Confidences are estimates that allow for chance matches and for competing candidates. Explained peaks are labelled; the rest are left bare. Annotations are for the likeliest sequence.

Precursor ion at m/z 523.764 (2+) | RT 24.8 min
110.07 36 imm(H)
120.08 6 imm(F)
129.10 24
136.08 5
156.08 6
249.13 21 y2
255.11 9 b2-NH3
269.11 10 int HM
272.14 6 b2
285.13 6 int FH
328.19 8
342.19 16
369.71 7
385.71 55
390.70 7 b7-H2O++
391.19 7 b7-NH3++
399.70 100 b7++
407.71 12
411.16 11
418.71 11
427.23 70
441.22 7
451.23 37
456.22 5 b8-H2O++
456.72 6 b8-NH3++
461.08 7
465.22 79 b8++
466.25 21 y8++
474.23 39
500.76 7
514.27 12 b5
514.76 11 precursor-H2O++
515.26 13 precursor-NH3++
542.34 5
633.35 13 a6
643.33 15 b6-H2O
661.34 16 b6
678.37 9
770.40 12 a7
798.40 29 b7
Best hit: DRGGKFHMV
Conf.: fairly confident, 95%
Next best: none
PTMs: none
Formula: C45H71N15O12S
Bond coverage: 6 of 8
Protein's organism: Homo sapiens
Measured neutral mass: 1045.513 Da
Order taken from the database: G3-K5

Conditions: Species in the dataset: Escherichia coli and Homo sapiens. The sample: strain: A549; material: cells. Measurement was carried out with no protease digestion. Acquisition: HCD on Orbitrap Exploris 480.